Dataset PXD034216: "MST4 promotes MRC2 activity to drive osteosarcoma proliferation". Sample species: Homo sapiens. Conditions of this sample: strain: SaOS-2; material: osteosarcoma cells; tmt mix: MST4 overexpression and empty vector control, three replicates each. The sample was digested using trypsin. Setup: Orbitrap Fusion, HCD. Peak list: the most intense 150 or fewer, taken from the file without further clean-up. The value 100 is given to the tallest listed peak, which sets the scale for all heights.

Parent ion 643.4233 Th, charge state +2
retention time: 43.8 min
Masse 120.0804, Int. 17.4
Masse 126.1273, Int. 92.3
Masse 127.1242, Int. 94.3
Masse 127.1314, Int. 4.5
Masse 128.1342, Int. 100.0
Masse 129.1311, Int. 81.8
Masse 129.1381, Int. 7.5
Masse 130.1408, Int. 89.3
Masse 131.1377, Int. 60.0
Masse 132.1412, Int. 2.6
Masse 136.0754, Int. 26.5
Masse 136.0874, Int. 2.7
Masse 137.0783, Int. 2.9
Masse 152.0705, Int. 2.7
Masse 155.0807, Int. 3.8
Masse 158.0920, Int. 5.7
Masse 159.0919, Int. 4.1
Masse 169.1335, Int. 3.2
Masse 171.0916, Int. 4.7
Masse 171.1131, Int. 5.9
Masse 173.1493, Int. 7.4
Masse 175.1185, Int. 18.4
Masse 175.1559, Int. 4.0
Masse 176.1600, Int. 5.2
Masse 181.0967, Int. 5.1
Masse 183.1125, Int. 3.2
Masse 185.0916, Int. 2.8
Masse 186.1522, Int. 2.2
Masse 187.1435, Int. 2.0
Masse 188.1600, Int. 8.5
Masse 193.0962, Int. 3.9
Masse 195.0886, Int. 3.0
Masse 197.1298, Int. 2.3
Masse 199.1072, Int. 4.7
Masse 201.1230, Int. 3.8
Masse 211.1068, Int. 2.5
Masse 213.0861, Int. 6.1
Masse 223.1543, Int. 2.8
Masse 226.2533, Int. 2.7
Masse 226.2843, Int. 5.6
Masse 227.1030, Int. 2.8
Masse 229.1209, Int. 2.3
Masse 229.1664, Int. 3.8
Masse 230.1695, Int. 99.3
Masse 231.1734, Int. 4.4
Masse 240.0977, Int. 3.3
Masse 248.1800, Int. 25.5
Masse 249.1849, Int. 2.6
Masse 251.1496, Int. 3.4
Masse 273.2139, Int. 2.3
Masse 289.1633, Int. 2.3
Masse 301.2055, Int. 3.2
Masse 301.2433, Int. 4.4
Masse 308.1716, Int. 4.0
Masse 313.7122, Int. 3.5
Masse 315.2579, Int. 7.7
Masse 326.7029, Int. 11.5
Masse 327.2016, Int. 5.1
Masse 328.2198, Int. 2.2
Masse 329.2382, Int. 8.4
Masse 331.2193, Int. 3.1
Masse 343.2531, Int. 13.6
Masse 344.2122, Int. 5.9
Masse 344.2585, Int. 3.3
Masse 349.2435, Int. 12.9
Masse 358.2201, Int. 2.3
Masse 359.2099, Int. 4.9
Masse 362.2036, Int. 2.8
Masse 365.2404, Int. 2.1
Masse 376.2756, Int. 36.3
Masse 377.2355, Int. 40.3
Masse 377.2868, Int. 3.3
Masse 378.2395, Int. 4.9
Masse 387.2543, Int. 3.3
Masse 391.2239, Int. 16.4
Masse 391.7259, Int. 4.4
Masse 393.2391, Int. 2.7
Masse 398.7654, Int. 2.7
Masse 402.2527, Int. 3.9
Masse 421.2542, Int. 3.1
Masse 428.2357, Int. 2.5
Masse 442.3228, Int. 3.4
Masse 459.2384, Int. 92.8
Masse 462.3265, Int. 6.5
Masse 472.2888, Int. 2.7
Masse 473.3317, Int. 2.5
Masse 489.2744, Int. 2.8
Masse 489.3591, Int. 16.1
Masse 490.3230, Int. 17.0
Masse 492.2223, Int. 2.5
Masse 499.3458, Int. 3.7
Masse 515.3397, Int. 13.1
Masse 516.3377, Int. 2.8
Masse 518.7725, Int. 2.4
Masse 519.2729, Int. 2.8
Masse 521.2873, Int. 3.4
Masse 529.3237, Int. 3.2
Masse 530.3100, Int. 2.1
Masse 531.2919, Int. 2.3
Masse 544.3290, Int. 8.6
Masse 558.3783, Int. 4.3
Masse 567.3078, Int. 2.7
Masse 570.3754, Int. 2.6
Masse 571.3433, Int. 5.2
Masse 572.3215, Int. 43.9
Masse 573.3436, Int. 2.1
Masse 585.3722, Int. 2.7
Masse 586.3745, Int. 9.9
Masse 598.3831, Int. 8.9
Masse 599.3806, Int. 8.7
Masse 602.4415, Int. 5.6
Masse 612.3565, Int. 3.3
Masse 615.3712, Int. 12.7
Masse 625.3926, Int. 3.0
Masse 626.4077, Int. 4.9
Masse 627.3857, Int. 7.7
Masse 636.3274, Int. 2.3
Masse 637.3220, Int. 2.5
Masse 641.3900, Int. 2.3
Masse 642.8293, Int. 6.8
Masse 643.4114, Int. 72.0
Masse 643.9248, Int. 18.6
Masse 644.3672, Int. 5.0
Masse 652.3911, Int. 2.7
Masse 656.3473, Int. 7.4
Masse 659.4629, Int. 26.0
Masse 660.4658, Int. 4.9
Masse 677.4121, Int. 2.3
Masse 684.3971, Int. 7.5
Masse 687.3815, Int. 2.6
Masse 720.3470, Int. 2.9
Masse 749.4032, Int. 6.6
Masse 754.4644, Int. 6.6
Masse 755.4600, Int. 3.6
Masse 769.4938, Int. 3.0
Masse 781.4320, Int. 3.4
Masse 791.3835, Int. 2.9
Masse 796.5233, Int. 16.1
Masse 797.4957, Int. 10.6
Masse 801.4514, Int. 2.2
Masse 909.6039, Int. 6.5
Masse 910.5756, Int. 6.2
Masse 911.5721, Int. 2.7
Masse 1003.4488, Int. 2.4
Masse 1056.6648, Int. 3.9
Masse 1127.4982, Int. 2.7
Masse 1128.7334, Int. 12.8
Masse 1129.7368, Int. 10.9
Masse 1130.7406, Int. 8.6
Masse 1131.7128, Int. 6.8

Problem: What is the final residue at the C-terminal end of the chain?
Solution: Lysine [K].

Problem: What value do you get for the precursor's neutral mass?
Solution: Subtract 1.00728 from the m/z and multiply the result by 2: 1284.832 Da.

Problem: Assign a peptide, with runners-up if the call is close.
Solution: (+229.16)-FIHGLIK(+229.16)
Posterior probability: 0.99

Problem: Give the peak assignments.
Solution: 376.2756 y1, 489.3591 y2, 602.4415 y3, 659.4629 y4, 796.5233 y5, 398.7654 y5^2, 909.6039 y6, 377.2355 b1, 490.3230 b2, 627.3857 b3, 684.3971 b4, 797.4957 b5, 910.5756 b6, 349.2435 a1, 462.3265 a2, 769.4938 a5, 308.1716 int(IHG), 421.2542 int(IHGL), 120.0804 immonium F, 230.1695 whole tag, 126.1273 tag reporter, 127.1242 tag reporter, 127.1314 tag reporter, 128.1342 tag reporter, 129.1311 tag reporter, 129.1381 tag reporter, 130.1408 tag reporter, 131.1377 tag reporter, 132.1412 tag reporter isotope, 231.1734 whole tag isotope, 378.2395 b1 isotope, 660.4658 y4 isotope, 911.5721 b6 isotope

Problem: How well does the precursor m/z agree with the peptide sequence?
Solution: A theoretical m/z of 643.4235 puts the error at -0.3 ppm.

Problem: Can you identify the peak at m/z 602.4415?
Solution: The ion y3 accounts for m/z 602.4415: the last 3 residues (LIK), charge 1+.

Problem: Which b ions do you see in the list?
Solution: b1, b2, b3, b4, b5 and b6.